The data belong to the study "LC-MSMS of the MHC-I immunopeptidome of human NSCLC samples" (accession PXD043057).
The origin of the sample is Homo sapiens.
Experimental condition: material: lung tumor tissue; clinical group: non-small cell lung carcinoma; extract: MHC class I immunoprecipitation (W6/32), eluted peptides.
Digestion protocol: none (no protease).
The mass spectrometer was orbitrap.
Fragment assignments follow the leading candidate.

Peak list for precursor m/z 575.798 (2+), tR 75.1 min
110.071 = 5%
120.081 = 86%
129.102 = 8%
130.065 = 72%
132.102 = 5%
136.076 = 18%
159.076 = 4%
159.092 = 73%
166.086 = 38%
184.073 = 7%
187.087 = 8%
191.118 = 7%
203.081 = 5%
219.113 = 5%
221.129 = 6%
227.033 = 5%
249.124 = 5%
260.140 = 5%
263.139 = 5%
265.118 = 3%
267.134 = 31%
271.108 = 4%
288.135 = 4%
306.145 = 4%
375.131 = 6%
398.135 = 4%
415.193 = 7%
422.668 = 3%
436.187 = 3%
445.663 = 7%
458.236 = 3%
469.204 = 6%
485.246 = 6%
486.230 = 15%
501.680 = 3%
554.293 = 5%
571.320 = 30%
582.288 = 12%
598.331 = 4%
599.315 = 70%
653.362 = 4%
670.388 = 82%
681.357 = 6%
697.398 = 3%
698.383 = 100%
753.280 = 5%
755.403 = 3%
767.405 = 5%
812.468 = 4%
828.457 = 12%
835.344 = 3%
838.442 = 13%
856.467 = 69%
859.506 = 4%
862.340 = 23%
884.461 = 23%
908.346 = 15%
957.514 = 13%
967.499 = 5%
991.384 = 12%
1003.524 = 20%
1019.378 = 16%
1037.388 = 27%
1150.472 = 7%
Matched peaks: {"b6": 698.383, "F immonium": 120.081, "a6": 670.388, "W immonium": 159.092, "b5": 599.315, "a7": 856.467, "y1": 166.086, "y2": 267.134, "a5": 571.320, "b7": 884.461, "b4": 486.230, "b5-NH3": 582.288, "b3": 415.193, "b6-NH3": 681.357, "b4-NH3": 469.204, "y2-H2O": 249.124, "b8-H2O": 967.499, "int(WT-CO)": 260.140, "int(WT)": 288.135, "a4": 458.236}
Candidate sequences:
#1 REEALVWTF - firm, 99%
Calculated mass: 1149.5819 Da | Matched intensity: 63% | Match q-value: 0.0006 | Protein match: 3'-5' exoribonuclease HELZ2 (HELZ2, Q9BYK8) | Protein positions: 113-121 | Neutral mass: 1149.581 Da | Residues the ladder does not order: R1-E3